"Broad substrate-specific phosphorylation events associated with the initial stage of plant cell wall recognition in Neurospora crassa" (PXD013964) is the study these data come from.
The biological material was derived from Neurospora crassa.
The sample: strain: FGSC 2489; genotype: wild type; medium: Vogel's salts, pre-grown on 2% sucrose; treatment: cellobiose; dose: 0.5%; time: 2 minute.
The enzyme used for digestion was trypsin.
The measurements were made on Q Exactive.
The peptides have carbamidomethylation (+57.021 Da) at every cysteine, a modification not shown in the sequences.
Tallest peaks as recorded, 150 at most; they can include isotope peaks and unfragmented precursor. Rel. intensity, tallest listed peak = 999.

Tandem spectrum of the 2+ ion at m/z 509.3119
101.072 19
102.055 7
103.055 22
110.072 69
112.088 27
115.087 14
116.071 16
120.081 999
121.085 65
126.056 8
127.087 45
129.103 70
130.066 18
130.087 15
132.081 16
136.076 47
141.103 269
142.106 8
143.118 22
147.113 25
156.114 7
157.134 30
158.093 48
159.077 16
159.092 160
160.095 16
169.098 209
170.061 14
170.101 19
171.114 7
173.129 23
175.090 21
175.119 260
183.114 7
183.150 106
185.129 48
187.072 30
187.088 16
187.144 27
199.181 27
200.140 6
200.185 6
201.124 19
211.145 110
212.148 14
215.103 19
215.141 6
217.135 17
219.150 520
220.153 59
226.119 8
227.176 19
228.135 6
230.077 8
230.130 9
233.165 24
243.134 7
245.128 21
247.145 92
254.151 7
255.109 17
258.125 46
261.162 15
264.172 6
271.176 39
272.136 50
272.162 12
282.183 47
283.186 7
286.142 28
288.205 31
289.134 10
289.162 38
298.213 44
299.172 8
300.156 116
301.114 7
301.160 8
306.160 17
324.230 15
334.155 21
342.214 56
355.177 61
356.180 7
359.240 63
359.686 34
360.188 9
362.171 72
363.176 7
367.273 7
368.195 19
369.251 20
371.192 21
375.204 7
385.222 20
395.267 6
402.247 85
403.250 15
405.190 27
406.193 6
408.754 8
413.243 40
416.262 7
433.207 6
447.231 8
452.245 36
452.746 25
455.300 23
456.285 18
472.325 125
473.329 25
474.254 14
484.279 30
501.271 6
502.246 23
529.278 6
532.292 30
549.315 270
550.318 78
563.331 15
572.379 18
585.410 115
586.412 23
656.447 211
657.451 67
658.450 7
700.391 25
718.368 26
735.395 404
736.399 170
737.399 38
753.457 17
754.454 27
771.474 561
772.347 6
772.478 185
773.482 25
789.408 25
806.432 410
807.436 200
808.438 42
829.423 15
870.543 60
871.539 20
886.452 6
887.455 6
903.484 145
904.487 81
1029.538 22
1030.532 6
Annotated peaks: {"175.119": "y1", "288.205": "y2", "359.240": "y3", "472.325": "y4", "585.410": "y5", "656.447": "y6", "771.474": "y7", "870.543": "y8", "247.145": "b2", "362.171": "b3", "433.207": "b4", "158.093": "y1-NH3", "271.176": "y2-NH3", "342.214": "y3-NH3", "455.300": "y4-NH3", "753.457": "y7-H2O", "754.454": "y7-NH3", "219.150": "a2", "157.134": "AL-CO internal", "159.077": "DA-CO internal", "185.129": "AL internal", "187.072": "DA internal", "199.181": "LI-CO internal", "215.103": "VD internal", "227.176": "LI internal", "286.142": "VDA internal", "298.213": "ALI internal", "300.156": "DAL internal", "369.251": "ALIA internal", "413.243": "DALI internal", "112.088": "imm R-NH3", "120.081": "imm F", "121.085": "imm F M+1", "200.185": "LI-CO internal M+1", "220.153": "a2 M+1", "301.160": "DAL internal M+1", "363.176": "b3 M+1", "473.329": "y4 M+1", "586.412": "y5 M+1", "657.451": "y6 M+1", "658.450": "y6 M+2", "772.478": "y7 M+1", "773.482": "y7 M+2", "871.539": "y8 M+1"}
Possible identities:
  FVDALIAIR: highly likely
Mods: none
Molecular formula: C48H80N12O12
Monoisotopic mass: 1016.6019 Da
Error: +7.2 ppm
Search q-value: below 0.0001
Protein match: Glycine cleavage system P protein (NCU02475, Q7SG89)
Residues: 995-1003
Protein's organism: Neurospora crassa
Observed mass: 1016.609 Da